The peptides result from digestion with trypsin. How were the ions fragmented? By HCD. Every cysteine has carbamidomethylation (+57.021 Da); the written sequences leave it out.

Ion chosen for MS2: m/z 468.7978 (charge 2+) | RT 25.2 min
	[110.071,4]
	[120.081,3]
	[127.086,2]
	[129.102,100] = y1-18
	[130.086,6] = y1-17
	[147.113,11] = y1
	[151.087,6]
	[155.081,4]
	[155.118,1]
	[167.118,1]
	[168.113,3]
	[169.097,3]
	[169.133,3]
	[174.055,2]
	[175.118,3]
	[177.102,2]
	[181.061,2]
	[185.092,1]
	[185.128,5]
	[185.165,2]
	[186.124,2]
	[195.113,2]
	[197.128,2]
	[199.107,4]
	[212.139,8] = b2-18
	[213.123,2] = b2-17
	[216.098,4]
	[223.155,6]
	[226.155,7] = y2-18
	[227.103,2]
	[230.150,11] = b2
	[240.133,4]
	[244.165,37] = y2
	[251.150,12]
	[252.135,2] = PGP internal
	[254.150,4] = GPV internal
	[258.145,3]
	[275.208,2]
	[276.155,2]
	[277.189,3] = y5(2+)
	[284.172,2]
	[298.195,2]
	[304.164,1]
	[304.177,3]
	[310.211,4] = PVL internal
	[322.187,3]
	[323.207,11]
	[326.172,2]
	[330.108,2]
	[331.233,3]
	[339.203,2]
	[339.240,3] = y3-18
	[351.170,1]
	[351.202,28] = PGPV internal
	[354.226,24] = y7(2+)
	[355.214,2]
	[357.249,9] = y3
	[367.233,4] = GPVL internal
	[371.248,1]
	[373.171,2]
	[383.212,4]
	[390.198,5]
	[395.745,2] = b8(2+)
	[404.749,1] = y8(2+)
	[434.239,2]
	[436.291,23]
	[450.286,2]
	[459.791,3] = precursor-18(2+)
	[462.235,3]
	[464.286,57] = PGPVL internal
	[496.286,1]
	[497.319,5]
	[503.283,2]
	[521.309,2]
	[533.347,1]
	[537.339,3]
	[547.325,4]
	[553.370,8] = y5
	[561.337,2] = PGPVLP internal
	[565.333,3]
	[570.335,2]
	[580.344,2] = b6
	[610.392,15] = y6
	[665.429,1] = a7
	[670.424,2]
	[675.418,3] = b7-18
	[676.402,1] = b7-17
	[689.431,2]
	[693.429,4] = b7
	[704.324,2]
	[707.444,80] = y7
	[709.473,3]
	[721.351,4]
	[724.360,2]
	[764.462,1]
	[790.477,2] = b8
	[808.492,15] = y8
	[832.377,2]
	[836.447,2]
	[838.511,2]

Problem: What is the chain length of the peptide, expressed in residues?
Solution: A total of 9 residues.

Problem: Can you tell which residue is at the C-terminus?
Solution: Lysine, i.e. K.

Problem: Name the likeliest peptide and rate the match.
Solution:
- KTPGPVLPK | secure

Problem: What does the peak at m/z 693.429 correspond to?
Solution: The signal at m/z 693.429 is annotated b7: the first 7 residues (KTPGPVL), charge 1+.